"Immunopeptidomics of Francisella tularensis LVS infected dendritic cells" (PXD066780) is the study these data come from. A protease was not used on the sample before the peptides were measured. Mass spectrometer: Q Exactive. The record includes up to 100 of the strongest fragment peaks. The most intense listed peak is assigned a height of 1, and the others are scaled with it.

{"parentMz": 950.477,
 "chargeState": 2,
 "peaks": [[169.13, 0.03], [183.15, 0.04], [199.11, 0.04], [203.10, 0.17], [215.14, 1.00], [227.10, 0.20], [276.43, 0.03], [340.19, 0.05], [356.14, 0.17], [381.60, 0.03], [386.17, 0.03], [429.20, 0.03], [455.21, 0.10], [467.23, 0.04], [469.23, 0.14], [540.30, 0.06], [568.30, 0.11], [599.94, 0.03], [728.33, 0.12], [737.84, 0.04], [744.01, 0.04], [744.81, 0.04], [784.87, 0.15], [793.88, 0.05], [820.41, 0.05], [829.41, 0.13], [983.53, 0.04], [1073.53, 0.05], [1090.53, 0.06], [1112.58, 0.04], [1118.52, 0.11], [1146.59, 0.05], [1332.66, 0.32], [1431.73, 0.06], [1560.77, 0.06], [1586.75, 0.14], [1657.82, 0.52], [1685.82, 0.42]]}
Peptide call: LPEEVGEYRQPSGGSVPV
Conf.: highly likely
Elemental formula: C83H130N22O29; Calculated mass: 1898.9374 Da; Explained intensity: 79%; Precursor neutral mass: 1898.939 Da; Order not shown by the fragments: L1-E3, G6-E7, Q10-S15, P17-V18
Marked peaks:
183.15 → a2
199.11 → int. PE-CO
215.14 → y2
227.10 → int. PE
340.19 → b3
356.14 → int. PEE
386.17 → int. PSGGS
455.21 → int. PEEV
469.23 → b4
540.30 → a5
568.30 → b5
784.87 → b15-H2O 2+
793.88 → b15 2+
983.53 → y10
1073.53 → b9
1146.59 → y11
1332.66 → y13
1431.73 → y14
1560.77 → y15
1586.75 → b15
1657.82 → a16
1685.82 → b16